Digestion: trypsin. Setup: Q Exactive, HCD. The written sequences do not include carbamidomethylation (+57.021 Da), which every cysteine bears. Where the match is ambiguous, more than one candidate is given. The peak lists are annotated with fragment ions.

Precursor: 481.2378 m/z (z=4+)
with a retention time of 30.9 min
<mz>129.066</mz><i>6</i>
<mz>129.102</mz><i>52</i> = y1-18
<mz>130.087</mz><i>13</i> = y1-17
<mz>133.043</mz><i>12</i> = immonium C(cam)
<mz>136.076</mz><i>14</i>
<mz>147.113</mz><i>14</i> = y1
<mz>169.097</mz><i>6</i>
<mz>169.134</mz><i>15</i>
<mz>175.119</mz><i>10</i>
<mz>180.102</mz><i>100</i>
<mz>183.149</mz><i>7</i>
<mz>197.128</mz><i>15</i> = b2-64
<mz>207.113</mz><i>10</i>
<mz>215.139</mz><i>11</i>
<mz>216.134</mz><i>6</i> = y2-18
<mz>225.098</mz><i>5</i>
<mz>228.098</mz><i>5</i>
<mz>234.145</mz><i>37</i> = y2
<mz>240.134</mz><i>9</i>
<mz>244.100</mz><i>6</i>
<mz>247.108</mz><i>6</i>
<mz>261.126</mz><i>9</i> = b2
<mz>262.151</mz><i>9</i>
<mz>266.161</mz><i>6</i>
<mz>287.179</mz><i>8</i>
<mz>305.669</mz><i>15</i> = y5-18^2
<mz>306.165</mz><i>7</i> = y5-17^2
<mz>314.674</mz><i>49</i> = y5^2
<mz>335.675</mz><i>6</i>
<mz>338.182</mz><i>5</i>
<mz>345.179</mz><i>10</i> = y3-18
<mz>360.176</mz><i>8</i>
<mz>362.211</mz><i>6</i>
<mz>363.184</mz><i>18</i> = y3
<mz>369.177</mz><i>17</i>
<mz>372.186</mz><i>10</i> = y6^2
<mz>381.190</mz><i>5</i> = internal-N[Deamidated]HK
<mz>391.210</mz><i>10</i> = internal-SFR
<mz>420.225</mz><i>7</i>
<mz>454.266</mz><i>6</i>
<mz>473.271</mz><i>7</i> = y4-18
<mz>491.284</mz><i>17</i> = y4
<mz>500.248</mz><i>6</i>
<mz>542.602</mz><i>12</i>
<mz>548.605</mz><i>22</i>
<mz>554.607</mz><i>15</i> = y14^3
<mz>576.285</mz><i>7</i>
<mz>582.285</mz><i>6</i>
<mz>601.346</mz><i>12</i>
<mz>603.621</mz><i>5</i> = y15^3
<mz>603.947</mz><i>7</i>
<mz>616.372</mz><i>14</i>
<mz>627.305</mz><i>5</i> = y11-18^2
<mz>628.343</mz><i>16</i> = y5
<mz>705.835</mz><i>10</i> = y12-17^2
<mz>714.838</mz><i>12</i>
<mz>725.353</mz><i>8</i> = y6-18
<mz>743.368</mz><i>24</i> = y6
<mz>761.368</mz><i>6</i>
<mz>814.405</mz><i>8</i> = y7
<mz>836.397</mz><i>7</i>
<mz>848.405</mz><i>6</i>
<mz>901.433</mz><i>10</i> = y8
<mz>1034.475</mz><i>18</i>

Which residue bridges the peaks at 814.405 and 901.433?
Gap: 87.028 | Match: serine (S) | Residue mass: 87.032

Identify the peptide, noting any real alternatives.
LM[Oxidation]SFRPICSAN[Deamidated]HKESK - firm

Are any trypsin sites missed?
1 missed, following K13.

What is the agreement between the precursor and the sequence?
The calculated m/z comes out at 481.2369, for an error of +1.8 ppm.

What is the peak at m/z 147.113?
m/z 147.113 is due to y1, that is, the last residue (K), charge 1+.

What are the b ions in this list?
b2.